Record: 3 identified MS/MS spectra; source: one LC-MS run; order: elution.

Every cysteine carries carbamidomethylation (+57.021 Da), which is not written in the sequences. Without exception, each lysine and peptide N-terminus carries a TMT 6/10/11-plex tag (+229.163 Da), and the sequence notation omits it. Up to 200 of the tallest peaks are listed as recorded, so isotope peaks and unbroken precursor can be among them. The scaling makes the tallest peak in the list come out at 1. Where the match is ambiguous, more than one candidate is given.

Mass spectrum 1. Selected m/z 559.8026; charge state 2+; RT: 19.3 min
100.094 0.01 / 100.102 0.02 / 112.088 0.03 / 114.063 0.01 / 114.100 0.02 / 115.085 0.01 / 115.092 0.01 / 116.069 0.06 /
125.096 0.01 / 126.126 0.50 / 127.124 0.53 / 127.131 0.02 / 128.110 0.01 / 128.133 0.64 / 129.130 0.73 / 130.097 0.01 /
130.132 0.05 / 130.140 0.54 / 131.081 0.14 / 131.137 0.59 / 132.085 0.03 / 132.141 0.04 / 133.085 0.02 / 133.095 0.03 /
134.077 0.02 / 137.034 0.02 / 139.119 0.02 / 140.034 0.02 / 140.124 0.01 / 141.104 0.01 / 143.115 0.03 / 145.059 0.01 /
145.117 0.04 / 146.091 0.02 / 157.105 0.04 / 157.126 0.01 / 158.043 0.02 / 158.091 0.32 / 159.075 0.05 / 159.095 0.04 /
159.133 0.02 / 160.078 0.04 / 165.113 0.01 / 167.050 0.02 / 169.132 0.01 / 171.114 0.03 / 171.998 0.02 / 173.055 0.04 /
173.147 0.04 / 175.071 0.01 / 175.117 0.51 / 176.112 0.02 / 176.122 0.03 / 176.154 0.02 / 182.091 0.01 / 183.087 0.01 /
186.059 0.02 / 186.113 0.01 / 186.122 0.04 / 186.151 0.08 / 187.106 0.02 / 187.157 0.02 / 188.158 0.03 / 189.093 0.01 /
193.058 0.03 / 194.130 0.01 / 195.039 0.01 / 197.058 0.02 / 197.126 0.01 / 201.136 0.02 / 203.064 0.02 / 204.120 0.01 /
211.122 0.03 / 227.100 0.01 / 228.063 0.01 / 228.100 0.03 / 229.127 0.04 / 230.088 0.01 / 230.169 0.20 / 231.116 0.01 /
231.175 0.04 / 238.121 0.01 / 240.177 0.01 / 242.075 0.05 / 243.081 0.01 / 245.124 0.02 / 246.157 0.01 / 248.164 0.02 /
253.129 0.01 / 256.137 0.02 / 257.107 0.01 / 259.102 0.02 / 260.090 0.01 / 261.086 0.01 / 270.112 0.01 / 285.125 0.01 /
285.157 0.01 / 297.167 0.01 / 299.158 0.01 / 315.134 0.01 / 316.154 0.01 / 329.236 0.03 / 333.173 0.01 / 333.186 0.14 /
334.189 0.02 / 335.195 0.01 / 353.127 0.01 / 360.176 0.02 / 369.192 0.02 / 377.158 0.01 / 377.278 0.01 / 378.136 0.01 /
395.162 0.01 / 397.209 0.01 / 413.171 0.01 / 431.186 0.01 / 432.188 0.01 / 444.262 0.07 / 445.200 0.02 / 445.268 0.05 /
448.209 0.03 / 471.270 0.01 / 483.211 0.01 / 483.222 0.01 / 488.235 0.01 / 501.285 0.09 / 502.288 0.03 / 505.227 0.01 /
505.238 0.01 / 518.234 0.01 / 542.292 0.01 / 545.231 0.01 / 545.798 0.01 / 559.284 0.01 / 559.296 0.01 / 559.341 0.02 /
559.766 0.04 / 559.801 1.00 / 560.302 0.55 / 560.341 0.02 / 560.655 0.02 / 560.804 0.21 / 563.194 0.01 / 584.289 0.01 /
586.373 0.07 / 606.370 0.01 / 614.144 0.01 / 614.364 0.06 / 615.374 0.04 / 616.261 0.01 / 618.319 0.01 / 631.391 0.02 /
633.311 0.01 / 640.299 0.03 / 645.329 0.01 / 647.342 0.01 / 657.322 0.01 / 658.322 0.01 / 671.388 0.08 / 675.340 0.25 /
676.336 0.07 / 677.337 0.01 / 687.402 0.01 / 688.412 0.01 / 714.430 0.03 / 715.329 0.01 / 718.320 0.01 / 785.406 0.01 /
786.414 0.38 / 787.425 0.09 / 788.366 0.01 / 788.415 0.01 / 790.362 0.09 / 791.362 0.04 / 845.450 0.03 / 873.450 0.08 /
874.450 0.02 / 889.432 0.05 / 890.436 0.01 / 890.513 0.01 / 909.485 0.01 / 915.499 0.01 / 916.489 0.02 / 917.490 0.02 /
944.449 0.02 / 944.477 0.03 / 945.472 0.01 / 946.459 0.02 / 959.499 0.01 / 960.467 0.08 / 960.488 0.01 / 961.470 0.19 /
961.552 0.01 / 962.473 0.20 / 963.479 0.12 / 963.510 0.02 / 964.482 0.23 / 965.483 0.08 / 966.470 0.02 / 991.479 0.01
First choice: VDGLGDSAR
Certainty: near certain
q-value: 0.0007 | Residues the ladder does not order: none
Interpreted peaks:
| m/z | ion |
|---|---|
| 559.801 | prec++ |
| 129.130 | reporter ion |
| 128.133 | reporter ion |
| 131.137 | reporter ion |
| 560.302 | prec++ iso1 |
| 130.140 | reporter ion |
| 127.124 | reporter ion |
| 175.117 | y1 |
| 126.126 | reporter ion |
| 786.414 | b6 |
| 158.091 | y1-NH3 |
| 675.340 | y7 |
| 560.804 | prec++ iso2 |
| 230.169 | tag ion |
| 131.081 | SA-CO internal |
| 333.186 | y3 |
| 501.285 | b3 |
| 790.362 | y8 |
| 787.425 | b6 iso1 |
| 671.388 | b5 |
| 873.450 | b7 |
| 444.262 | b2 |
| 586.373 | a4 |
| 614.364 | b4 |
| 130.132 | reporter ion |
| 159.075 | SA internal |
| 132.141 | reporter ion iso1 |
| 791.362 | y8 iso1 |
| 231.175 | tag ion iso1 |
| 173.055 | DG internal |
| 229.127 | y2-NH3 |
| 159.095 | y1-NH3 iso1 |
| 448.209 | y4 |
| 176.122 | y1 iso1 |
| 845.450 | a7 |
| 502.288 | b3 iso1 |
| 329.236 | b1 |
| 132.085 | SA-CO internal iso1 |
| 944.477 | b8 |
| 334.189 | y3 iso1 |
| 203.064 | DS internal |
| 916.489 | a8 |
| 917.490 | a8 iso1 |
| 127.131 | reporter ion |
| 874.450 | b7 iso1 |
| 945.472 | b8 iso1 |
| 246.157 | y2 |
| 316.154 | y3-NH3 |
| 175.071 | DS-CO internal |
| 618.319 | y6 |
| 145.059 | DG-CO internal |
| 657.322 | y7-H2O |
| 658.322 | y7-NH3 |
| 431.186 | y4-NH3 |
| 505.238 | y5 |

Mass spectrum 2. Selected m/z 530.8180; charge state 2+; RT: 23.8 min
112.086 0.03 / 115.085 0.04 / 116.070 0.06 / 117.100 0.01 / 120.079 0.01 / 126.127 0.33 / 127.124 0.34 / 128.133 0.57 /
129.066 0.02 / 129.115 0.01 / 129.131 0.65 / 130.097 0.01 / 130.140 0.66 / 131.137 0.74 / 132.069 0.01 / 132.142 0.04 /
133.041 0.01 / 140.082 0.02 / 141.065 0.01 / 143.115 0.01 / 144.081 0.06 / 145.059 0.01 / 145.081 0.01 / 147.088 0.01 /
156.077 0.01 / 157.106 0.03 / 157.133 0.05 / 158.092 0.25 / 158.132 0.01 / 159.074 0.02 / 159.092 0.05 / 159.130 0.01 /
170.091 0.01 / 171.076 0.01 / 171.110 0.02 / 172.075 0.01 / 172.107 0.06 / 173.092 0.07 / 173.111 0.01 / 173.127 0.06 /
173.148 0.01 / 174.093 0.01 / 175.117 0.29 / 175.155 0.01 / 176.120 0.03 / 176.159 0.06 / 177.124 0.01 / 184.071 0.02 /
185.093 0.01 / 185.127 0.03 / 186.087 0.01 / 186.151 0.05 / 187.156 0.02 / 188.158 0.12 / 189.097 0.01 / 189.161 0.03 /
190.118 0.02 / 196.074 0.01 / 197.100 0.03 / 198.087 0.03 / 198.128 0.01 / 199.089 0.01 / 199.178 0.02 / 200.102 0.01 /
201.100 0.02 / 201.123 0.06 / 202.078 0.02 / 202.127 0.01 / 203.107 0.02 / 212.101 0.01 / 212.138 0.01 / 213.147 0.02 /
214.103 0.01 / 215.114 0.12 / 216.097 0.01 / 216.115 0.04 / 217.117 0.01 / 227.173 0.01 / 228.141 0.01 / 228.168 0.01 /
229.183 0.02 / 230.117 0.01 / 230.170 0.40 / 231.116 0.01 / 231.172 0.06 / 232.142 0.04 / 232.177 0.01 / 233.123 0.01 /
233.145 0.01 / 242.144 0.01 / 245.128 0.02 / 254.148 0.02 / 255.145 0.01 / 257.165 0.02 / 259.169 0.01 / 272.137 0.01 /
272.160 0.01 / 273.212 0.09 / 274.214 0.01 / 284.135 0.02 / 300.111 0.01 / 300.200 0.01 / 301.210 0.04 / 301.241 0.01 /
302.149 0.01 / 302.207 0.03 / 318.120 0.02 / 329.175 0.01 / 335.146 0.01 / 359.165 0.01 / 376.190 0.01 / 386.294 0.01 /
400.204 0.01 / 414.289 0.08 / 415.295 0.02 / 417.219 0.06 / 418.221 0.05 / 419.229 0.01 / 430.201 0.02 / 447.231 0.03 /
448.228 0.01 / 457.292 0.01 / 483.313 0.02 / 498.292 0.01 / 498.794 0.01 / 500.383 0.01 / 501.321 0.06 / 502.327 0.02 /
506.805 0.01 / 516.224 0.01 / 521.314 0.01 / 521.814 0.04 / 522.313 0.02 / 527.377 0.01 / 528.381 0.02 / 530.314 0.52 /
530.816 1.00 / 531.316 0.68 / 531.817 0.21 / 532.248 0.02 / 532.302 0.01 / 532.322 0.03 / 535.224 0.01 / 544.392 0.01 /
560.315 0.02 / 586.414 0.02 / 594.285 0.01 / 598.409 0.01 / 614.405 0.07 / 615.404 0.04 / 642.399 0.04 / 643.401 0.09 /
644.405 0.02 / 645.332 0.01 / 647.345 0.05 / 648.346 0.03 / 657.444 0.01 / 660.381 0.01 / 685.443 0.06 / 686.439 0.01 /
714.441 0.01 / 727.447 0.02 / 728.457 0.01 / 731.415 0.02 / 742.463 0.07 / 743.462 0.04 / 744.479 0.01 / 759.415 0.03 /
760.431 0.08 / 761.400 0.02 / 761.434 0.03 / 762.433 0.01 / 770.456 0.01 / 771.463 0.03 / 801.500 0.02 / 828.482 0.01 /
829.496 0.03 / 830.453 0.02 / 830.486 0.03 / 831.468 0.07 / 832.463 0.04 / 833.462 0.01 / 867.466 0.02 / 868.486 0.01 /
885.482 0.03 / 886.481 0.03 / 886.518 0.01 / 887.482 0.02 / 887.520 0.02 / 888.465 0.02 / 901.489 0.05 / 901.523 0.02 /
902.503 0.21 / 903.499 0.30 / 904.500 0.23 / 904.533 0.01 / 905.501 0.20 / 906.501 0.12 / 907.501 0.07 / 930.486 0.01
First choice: ALSLAGSGR
Certainty: near certain
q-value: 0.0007 | Residues the ladder does not order: none
Interpreted peaks:
| m/z | ion |
|---|---|
| 530.816 | prec++ |
| 131.137 | reporter ion |
| 531.316 | prec++ iso1 |
| 130.140 | reporter ion |
| 129.131 | reporter ion |
| 128.133 | reporter ion |
| 230.170 | tag ion |
| 127.124 | reporter ion |
| 126.127 | reporter ion |
| 175.117 | y1 |
| 158.092 | y1-NH3 |
| 531.817 | prec++ iso2 |
| 215.114 | y2-NH3 |
| 273.212 | a1 |
| 760.431 | y8 |
| 414.289 | b2 |
| 742.463 | b6 |
| 614.405 | b4 |
| 685.443 | b5 |
| 231.172 | tag ion iso1 |
| 501.321 | b3 |
| 647.345 | y7 |
| 521.814 | prec-H2O++ |
| 232.142 | y2 |
| 132.142 | reporter ion iso1 |
| 615.404 | b4 iso1 |
| 743.462 | b6 iso1 |
| 216.115 | y2-NH3 iso1 |
| 301.210 | b1 |
| 532.322 | prec++ iso3 |
| 648.346 | y7 iso1 |
| 198.087 | AGS-H2O internal |
| 447.231 | y5 |
| 761.434 | y8 iso1 |
| 176.120 | y1 iso1 |
| 829.496 | b7 |
| 112.086 | Imm-R-NH3 |
| 522.313 | prec-H2O++ iso1 |
| 560.315 | y6 |
| 502.327 | b3 iso1 |
| 801.500 | a7 |
| 586.414 | a4 |
| 415.295 | b2 iso1 |
| 430.201 | y5-NH3 |
| 254.148 | SLA-H2O internal |
| 483.313 | b3-H2O |
| 386.294 | a2 |
| 232.177 | tag ion iso2 |
| 216.097 | AGS internal |
| 274.214 | a1 iso1 |
| 129.115 | Imm-R |
| 886.518 | b8 |
| 359.165 | y4-NH3 |
| 233.145 | y2 iso1 |
| 272.160 | SLA internal |
| 302.149 | y3-NH3 |
| 657.444 | a5 |
| 762.433 | y8 iso2 |
| 217.117 | y2-NH3 iso2 |
| 376.190 | y4 |
| 177.124 | y1 iso2 |

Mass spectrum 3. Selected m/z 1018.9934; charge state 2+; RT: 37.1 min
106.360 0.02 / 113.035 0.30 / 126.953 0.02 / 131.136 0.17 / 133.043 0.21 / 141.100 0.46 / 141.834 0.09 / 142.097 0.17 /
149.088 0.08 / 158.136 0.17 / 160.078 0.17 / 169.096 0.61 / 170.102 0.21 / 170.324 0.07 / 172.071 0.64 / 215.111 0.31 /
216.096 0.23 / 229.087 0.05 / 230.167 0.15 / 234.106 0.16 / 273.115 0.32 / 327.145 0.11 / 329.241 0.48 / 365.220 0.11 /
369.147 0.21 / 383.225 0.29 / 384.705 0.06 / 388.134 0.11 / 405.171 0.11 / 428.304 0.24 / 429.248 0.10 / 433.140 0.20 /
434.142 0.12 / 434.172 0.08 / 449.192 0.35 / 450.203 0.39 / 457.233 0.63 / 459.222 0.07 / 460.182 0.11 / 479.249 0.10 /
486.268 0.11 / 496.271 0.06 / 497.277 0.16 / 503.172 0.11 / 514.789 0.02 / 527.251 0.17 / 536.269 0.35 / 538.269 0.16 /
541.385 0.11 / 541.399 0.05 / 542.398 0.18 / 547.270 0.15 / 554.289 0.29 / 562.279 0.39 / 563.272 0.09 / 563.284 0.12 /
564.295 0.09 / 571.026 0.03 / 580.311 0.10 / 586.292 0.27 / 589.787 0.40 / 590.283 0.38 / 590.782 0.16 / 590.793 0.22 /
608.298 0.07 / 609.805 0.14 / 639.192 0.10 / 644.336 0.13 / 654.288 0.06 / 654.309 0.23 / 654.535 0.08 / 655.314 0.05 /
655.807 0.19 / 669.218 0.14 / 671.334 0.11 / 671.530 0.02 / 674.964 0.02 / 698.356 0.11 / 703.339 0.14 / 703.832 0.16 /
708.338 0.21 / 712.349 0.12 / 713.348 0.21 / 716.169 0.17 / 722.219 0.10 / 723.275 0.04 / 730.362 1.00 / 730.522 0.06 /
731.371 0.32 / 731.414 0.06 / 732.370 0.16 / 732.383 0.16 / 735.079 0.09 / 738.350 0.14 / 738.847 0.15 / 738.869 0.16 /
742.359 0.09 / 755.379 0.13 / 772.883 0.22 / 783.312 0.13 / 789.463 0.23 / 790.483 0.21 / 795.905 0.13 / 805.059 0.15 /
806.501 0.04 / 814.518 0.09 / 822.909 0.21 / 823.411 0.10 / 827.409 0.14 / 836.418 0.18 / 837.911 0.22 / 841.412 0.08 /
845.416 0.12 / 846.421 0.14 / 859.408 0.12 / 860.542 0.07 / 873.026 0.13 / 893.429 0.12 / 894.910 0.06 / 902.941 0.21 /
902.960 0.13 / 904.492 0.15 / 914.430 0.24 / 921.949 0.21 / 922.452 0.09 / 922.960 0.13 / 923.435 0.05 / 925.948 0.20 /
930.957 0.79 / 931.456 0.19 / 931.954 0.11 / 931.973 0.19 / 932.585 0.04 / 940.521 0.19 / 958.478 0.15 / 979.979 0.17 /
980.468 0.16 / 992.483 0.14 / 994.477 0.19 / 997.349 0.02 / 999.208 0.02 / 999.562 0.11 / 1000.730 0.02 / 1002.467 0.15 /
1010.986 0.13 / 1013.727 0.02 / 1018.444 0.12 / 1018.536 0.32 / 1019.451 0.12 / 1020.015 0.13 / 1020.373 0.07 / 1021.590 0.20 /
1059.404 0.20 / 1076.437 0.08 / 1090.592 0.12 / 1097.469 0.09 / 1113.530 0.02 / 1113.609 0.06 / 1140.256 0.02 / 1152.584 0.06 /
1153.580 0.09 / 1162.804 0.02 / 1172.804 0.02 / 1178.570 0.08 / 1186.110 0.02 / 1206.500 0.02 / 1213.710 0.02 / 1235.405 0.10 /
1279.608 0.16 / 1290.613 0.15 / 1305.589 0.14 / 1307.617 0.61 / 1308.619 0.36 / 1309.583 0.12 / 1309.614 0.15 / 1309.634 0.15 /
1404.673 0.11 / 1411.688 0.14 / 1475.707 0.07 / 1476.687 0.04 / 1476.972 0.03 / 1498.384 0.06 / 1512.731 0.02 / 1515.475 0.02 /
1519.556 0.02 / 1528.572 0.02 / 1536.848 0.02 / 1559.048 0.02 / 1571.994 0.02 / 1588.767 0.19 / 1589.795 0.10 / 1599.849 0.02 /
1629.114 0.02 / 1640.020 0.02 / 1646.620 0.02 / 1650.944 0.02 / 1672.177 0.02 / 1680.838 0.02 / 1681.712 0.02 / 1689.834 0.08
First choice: VVLTM[Oxidation]DNCEPALTNGAS
Certainty: near certain
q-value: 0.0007 | Residues the ladder does not order: T4-M5, N7-C8, G15-S17
Interpreted peaks:
| m/z | ion |
|---|---|
| 730.362 | y8 |
| 1307.617 | b9 |
| 329.241 | b1 |
| 562.279 | y6 |
| 1308.619 | b9 iso1 |
| 449.192 | y5 |
| 273.115 | TNG internal |
| 731.371 | y8 iso1 |
| 383.225 | PALT internal |
| 554.289 | PALTNG internal |
| 428.304 | b2 |
| 216.096 | y3-H2O |
| 789.463 | b5 |
| 713.348 | y8-NH3 |
| 133.043 | Imm-C(cam) |
| 1588.767 | b12 |
| 131.136 | reporter ion |
| 732.370 | y8 iso2 |
| 1279.608 | a9 |
| 234.106 | y3 |
| 230.167 | tag ion |
| 1309.614 | b9 iso2 |
| 1290.613 | b9-NH3 |
| 904.492 | b6 |
| 1411.688 | b11-CH4SO |
| 563.284 | y6 iso1 |
| 859.408 | y9 |
| 712.349 | y8-H2O |
| 541.385 | b3 |
| 1404.673 | b10 |
| 841.412 | y9-H2O |
| 1689.834 | b13 |
| 1178.570 | b8 |
| 1475.707 | b11 |

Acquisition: Experimental condition: organism: Haematococcus pluvialis; material: extracellular vesicles from culture medium; treatment: high light (350 µmol/m2/s) and sodium acetate (45 mM) stress; extract: exosome protein extraction kit, tryptic peptides; method: TMT labelling, HPLC fractionation, LC-MS/MS. Cleavage enzyme: trypsin.